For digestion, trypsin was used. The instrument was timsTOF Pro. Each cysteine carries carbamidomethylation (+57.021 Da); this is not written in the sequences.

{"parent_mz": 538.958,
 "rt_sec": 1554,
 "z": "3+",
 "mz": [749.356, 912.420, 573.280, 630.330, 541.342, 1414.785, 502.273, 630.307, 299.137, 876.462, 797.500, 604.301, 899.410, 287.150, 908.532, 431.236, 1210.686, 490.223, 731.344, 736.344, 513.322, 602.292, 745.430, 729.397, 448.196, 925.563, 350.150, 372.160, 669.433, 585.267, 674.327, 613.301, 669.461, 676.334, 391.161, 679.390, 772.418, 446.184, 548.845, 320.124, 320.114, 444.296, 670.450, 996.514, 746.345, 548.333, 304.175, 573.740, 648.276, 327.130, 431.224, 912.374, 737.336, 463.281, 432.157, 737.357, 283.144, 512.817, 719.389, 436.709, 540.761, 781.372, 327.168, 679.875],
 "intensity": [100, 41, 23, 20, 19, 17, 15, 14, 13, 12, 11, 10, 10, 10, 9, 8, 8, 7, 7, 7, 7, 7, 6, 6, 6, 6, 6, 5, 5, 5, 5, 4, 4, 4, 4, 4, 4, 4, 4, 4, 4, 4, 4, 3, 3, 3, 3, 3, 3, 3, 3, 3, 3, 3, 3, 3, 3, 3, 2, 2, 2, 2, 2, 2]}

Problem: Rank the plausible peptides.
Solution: AEGFDAVQQKPVVAR (prob. 0.99)

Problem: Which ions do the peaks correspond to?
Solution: 444.30 -> y4 | 541.34 -> y5 | 669.43 -> y6 | 797.50 -> y7 | 925.56 -> y8 | 463.28 -> y8++ | 512.82 -> y9++ | 548.33 -> y10++ | 1210.69 -> y11 | 679.39 -> y12++ | 1414.79 -> y13 | 772.42 -> y14++ | 908.53 -> y8-NH3
Likely also present: AMFVQAAANR (2+, m/z 539.78): 431.24 -> y4 | 502.27 -> y5 | 630.33 -> y6 | 729.40 -> y7